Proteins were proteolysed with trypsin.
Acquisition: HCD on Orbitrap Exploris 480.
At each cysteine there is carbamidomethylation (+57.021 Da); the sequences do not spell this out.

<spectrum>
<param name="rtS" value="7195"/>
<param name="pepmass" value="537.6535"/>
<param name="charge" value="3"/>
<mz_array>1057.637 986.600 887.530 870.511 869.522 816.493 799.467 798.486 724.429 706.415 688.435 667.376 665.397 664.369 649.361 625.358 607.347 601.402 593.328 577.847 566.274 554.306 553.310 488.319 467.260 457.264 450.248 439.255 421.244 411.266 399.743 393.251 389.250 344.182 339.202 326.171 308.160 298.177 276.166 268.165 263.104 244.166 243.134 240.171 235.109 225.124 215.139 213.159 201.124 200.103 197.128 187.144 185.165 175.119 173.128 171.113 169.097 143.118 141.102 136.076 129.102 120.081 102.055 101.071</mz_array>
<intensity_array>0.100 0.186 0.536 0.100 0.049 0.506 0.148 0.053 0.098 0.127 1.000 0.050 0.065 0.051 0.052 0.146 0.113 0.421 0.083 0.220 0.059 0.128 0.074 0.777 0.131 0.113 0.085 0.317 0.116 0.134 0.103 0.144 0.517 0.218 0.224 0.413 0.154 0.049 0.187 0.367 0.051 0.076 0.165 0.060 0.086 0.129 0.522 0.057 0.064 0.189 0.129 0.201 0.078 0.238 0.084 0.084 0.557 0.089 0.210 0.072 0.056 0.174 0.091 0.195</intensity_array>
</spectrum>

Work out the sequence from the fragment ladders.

The precursor at m/z 537.6535, charge 3+, has a neutral mass of 1609.939 Da.

y series read C-terminus first; origin at water plus a proton (19.018):
y1 175.119: +156.101 = R
y2 276.166: +101.047 = T
y3 389.250: +113.084 = L/I
y4 488.319: +99.069 = V
y5 601.402: +113.083 = L/I
y6 688.435: +87.033 = S
y7 816.493: +128.058 = Q
y8 887.530: +71.037 = A
y9 986.600: +99.070 = V
y10 1057.637: +71.037 = A
End of the y ladder to MH+: 553.31 = unidentified residues

Take a proton (1.007) as the start and read the b series from the N-terminus:
b2 243.134: +242.127 = a gap that may be E + L/I, or K + N (this step gives no order)
b3 344.182: +101.048 = T
b4 457.264: +113.082 = L/I
b6 625.358: +168.094 = a gap that may be A + P (this step gives no order)
b7 724.429: +99.071 = V

Across the two ladders, b 457.264 to the complement of y 1057.637: 97.05 = P

The steps fix [242.127]TLPAVAQSLVLTR, where a mass stands for residues that they leave open. Any L could be I.

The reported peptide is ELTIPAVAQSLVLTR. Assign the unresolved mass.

EL accounts for the 242.127 gap (calc. 242.127).
Its calculated mass is 1609.940 Da, and the precursor gives 1609.939.

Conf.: 0.99
Peak annotations:
y6: 688.435
y4: 488.319
internal PA: 169.097
y8: 887.530
a2: 215.139
y3: 389.250
y7: 816.493
y5: 601.402
b3-H2O: 326.171
internal PAV: 268.165
b4-H2O: 439.255
y1: 175.119
internal PAVA: 339.202
y11++: 577.847
b3: 344.182
internal PA-CO: 141.102
imm Q: 101.071
internal AQ: 200.103
y2: 276.166
y9: 986.600
b2: 243.134
y7-NH3: 799.467
b6: 625.358
internal PAVAQ: 467.260
b2-H2O: 225.124
b7-H2O: 706.415
b6-H2O: 607.347
b4: 457.264
y7-H2O++: 399.743
y10: 1057.637
y8-NH3: 870.511
b7: 724.429
a1: 102.055
internal AV-CO: 143.118
internal SL-CO: 173.128
internal AV: 171.113
internal LV-CO: 185.165
internal SL: 201.124
internal LV: 213.159
y7-H2O: 798.486
y8-H2O: 869.522